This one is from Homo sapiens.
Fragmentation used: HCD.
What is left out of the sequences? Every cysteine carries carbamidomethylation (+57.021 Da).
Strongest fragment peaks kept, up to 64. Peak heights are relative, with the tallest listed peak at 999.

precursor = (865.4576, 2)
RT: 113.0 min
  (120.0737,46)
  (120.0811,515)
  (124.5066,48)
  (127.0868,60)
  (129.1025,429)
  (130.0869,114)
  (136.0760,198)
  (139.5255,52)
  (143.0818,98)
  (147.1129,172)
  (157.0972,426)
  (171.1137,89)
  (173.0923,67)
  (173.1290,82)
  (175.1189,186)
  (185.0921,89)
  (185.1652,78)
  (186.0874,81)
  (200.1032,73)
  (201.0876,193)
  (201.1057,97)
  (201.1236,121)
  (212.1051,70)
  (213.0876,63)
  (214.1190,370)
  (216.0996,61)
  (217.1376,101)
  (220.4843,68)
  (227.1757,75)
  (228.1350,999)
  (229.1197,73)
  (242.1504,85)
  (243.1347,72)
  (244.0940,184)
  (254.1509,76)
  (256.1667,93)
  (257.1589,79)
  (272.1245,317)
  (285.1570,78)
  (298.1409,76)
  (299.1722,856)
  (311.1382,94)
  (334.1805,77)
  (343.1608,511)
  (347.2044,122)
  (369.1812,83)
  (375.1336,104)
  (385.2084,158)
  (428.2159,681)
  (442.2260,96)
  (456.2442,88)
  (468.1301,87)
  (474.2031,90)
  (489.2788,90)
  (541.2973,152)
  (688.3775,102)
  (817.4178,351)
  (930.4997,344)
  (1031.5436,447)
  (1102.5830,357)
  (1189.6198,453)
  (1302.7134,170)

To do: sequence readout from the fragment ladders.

The neutral mass calculated from the precursor m/z 865.4576 and charge 2+ is 1728.901 Da.

y series | from C-terminus | start H2O + H+ (19.018):
y1 175.1189: +156.1011 = R
y3 347.2044: +172.0855 = a gap, perhaps A + T
y5 489.2788: +142.0744 = perhaps A + A
y7 688.3775: +199.0987 = a gap, perhaps A + Q
y8 817.4178: +129.0403 = E
y9 930.4997: +113.0819 = L/I
y10 1031.5436: +101.0439 = T
y11 1102.5830: +71.0394 = A
y12 1189.6198: +87.0368 = S
y13 1302.7134: +113.0936 = L/I
From the last y ion to the intact peptide (MH+): 427.19 = an unassigned stretch

The b-ion series, read from the N-terminus, with a start of 1.007 (one proton):
b? 157.0972: +156.0899 = a gap, perhaps R, or G + V
b? 228.1350: +71.0378 = A
b? 299.1722: +71.0372 = A
b? 428.2159: +129.0437 = E
b? 541.2973: +113.0814 = L/I

Result: <156.0899>AAELSATLE<199.0987><142.0744><172.0855>R, incomplete where a mass is shown. L is written for L/I.

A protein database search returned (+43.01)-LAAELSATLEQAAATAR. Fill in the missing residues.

(+43.01)-L accounts for the 156.0899 gap (calc. 156.090).
QA accounts for the 199.0987 gap (calc. 199.096).
AA accounts for the 142.0744 gap (calc. 142.074).
TA accounts for the 172.0855 gap (calc. 172.085).
Its calculated mass is 1728.901 Da, and the precursor gives 1728.901.

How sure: confident
What each peak is: 129.10 a_1; 143.08 int. AA; 157.10 b_1; 173.09 int. AT; 173.13 int. LS-CO; 175.12 y_1; 200.10 int. QA; 201.09 int. AE; 201.12 int. LS; 214.12 int. AAA; 228.14 b_2; 243.13 int. EL; 272.12 int. AAE; 299.17 b_3; 347.20 y_3; 385.21 int. AAEL; 428.22 b_4; 489.28 y_5; 541.30 b_5; 688.38 y_7; 817.42 y_8; 930.50 y_9; 1031.54 y_10; 1102.58 y_11; 1189.62 y_12; 1302.71 y_13